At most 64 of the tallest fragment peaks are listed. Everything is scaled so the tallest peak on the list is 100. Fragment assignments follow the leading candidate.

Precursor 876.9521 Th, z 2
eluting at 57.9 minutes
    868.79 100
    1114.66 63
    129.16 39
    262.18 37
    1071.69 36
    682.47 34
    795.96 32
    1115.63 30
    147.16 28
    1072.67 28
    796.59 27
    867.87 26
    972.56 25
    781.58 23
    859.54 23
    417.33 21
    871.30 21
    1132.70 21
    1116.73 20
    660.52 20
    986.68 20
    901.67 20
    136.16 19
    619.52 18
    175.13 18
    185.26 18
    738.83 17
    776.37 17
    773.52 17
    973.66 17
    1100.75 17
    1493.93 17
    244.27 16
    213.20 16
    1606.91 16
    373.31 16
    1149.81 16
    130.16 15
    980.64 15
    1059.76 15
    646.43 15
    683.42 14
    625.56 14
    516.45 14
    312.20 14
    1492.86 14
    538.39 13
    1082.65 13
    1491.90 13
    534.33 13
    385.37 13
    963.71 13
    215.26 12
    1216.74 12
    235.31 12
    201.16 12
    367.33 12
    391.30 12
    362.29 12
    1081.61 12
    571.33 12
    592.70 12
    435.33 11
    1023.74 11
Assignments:
mz,ion
129.16,a1
262.18,y2
1071.69,b9
682.47,y6
147.16,y1
1072.67,b9 M+1
867.87,p-H2O++
972.56,b8
781.58,y7
660.52,b5
901.67,b7
773.52,b6
973.66,b8 M+1
244.27,y2-H2O
1606.91,b14
373.31,y3-H2O
980.64,y9
683.42,y6 M+1
625.56,y5
1492.86,b13 M+1
538.39,y4
1491.90,b13
385.37,b3
367.33,b3-H2O
391.30,y3
Candidate peptides:
1. RVEQFIQAVGSFEDK [99%]
PTMs: none; Molecular formula: C78H121N21O25; Error: +3.1 ppm; Share of listed intensity explained: 40%; Backbone bonds with an ion: 11 of 14; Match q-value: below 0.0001; Measured neutral mass: 1751.890 Da

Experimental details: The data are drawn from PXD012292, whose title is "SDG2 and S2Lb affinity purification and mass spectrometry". Species of origin: Arabidopsis thaliana. Recorded for this sample: material: seedlings; time: 10 days old. The proteins underwent trypsin digestion. Tandem mass spectra were obtained on Orbitrap Fusion. The fragment scans are low resolution (about ±0.5 m/z).